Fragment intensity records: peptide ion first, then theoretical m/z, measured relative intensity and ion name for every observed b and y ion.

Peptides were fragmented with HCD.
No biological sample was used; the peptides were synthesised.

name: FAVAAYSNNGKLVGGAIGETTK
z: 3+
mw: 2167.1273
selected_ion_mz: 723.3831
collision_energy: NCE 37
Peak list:
[1045.589,26] <y11>
[932.505,32] <y10>
[854.947,9] <y17^2>
[833.436,61] <y9>
[776.415,15] <y8>
[773.415,6] <y16^2>
[648.356,13] <y6>
[587.346,8] <y12^2>
[535.272,41] <y5>
[478.251,6] <y4>
[389.218,8] <b4>
[349.208,30] <y3>
[318.181,24] <b3>
[248.160,16] <y2>
[219.113,100] <b2>
[147.113,28] <y1>

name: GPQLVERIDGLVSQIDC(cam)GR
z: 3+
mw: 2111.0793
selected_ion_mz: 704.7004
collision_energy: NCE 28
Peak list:
[1364.753,1] <b13>
[1277.721,14] <b12>
[1219.574,3] <y11>
[1178.653,30] <b11>
[1104.547,7] <y10>
[1065.569,13] <b10>
[1047.525,1] <y9>
[1008.547,10] <b9>
[979.510,18] <y17^2>
[934.441,27] <y8>
[915.481,42] <y16^2>
[893.520,4] <b8>
[858.939,47] <y15^2>
[835.373,100] <y7>
[809.404,25] <y14^2>
[780.436,4] <b7>
[748.341,24] <y6>
[746.910,5] <b14^2>
[744.883,6] <y13^2>
[682.880,8] <b13^2>
[639.364,10] <b12^2>
[624.335,2] <b6>
[620.282,50] <y5>
[589.830,28] <b11^2>
[533.288,13] <b10^2>
[524.266,1] <y9^2>
[507.198,40] <y4>
[504.777,8] <b9^2>
[495.293,6] <b5>
[467.724,6] <y8^2>
[447.264,1] <b8^2>
[418.190,12] <y7^2>
[396.224,11] <b4>
[392.171,18] <y3>
[390.722,1] <b7^2>
[374.674,2] <y6^2>
[310.645,2] <y5^2>
[283.140,16] <b3>
[232.140,3] <y2>
[175.119,3] <y1>
[155.081,7] <b2>

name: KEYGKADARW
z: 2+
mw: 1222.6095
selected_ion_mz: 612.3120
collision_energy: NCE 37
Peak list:
[1095.522,34] <y9>
[966.479,64] <y8>
[863.426,1] <b8>
[803.416,47] <y7>
[792.389,13] <b7>
[746.394,10] <y6>
[618.299,33] <y5>
[606.325,4] <b5>
[548.265,7] <y9^2>
[547.262,13] <y4>
[510.267,4] <b9^2>
[483.743,17] <y8^2>
[478.230,3] <b4>
[432.235,100] <y3>
[421.208,6] <b3>
[402.212,7] <y7^2>
[373.701,5] <y6^2>
[361.198,4] <y2>
[258.145,9] <b2>
[205.097,4] <y1>

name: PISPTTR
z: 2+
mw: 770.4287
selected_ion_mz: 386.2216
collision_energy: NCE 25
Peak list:
[674.383,27] <y6>
[561.299,100] <y5>
[474.267,23] <y4>
[377.214,17] <y3>
[298.176,10] <b3>
[211.144,21] <b2>
[175.119,13] <y1>

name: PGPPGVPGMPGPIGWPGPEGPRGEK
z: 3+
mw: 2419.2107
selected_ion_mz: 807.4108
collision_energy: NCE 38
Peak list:
[1630.834,7] <y16>
[1476.759,4] <y14>
[1266.623,20] <y12>
[1211.624,8] <b14>
[1209.601,7] <y11>
[1023.522,100] <y10>
[958.478,4] <y19^2>
[944.466,15] <b11>
[926.469,30] <y9>
[869.448,18] <y8>
[815.920,14] <y16^2>
[790.392,26] <b9>
[772.395,6] <y7>
[659.351,8] <b8>
[643.352,29] <y6>
[602.330,4] <b7>
[586.331,6] <y5>
[512.265,33] <y10^2>
[505.277,44] <b6>
[463.738,11] <y9^2>
[435.227,19] <y8^2>
[406.208,16] <b5>
[252.134,15] <b3>
[155.081,54] <b2>
[147.113,10] <y1>

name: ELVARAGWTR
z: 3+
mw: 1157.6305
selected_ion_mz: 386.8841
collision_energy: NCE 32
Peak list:
[590.305,21] <y5>
[519.267,11] <y4>
[515.301,9] <y9^2>
[462.246,4] <y3>
[458.759,97] <y8^2>
[409.225,100] <y7^2>
[373.706,14] <y6^2>
[276.167,7] <y2>
[243.134,2] <b2>
[175.119,56] <y1>

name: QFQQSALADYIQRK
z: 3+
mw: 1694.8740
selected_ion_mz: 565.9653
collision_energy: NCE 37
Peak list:
[1164.637,8] <y10>
[1077.605,6] <y9>
[1006.568,35] <y8>
[893.484,100] <y7>
[822.447,65] <y6>
[707.420,73] <y5>
[582.822,27] <y10^2>
[544.357,43] <y4>
[539.306,6] <y9^2>
[503.788,23] <y8^2>
[447.246,22] <y7^2>
[431.272,47] <y3>
[411.727,7] <y6^2>
[354.214,22] <y5^2>
[303.214,14] <y2>
[276.134,22] <b2>
[147.113,7] <y1>

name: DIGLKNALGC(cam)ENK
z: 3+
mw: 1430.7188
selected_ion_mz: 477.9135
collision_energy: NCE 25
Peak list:
[1033.510,1] <y9>
[905.415,7] <y8>
[825.483,1] <b8>
[791.372,3] <y7>
[720.334,7] <y6>
[712.399,28] <b7>
[658.853,1] <y12^2>
[641.362,3] <b6>
[607.250,52] <y5>
[602.311,100] <y11^2>
[573.800,2] <y10^2>
[550.229,5] <y4>
[527.319,1] <b5>
[517.258,9] <y9^2>
[413.245,2] <b8^2>
[390.198,2] <y3>
[360.671,1] <y6^2>
[356.703,2] <b7^2>
[304.129,3] <y5^2>
[286.140,3] <b3>
[275.618,1] <y4^2>
[261.156,4] <y2>
[229.118,12] <b2>
[147.113,2] <y1>

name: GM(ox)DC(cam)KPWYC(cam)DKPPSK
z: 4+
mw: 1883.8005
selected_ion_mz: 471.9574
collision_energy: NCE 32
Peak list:
[994.466,9] <y8>
[831.403,38] <y7>
[703.350,16] <y11^2>
[671.372,14] <y6>
[639.303,62] <y10^2>
[590.776,14] <y9^2>
[560.922,46] <y13^3>
[556.345,11] <y5>
[522.579,33] <y12^3>
[497.737,19] <y8^2>
[469.236,9] <y11^3>
[428.250,100] <y4>
[426.538,14] <y10^3>
[416.205,16] <y7^2>
[331.198,30] <y3>
[320.091,8] <b3>
[278.676,8] <y5^2>
[234.145,18] <y2>
[214.629,29] <y4^2>
[205.064,20] <b2>
[186.120,4] <y5^3>
[147.113,45] <y1>

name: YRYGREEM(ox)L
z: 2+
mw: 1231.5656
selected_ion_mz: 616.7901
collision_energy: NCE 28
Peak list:
[913.408,63] <y7>
[551.243,52] <b8^2>
[477.725,100] <b7^2>
[413.204,16] <b6^2>
[320.172,33] <b2>
[132.102,13] <y1>

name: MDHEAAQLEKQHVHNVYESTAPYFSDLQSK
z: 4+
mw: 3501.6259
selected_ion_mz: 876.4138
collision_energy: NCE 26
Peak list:
[1343.648,4] <y12>
[1256.616,3] <y11>
[1210.058,28] <b21^2>
[1175.559,4] <y20^2>
[1174.540,4] <b20^2>
[1155.568,9] <y10>
[1124.536,7] <y29^3>
[1124.016,6] <b19^2>
[1084.531,100] <y9>
[1080.500,11] <b18^2>
[1015.979,6] <b17^2>
[987.478,20] <y8>
[934.447,10] <b16^2>
[896.393,3] <b8>
[884.913,4] <b15^2>
[867.915,16] <y15^2>
[839.392,6] <b22^3>
[827.891,4] <b14^2>
[824.415,33] <y7>
[807.041,13] <b21^3>
[784.041,4] <y20^3>
[783.362,12] <b20^3>
[759.362,3] <b13^2>
[749.680,17] <b19^3>
[720.669,34] <b18^3>
[677.655,12] <b17^3>
[677.346,20] <y6>
[623.300,13] <b16^3>
[590.278,8] <b15^3>
[584.213,3] <b5>
[578.288,10] <y10^2>
[542.769,85] <y9^2>
[513.176,4] <b4>
[475.287,6] <y4>
[384.134,5] <b3>
[362.203,2] <y3>
[234.145,4] <y2>
[147.113,2] <y1>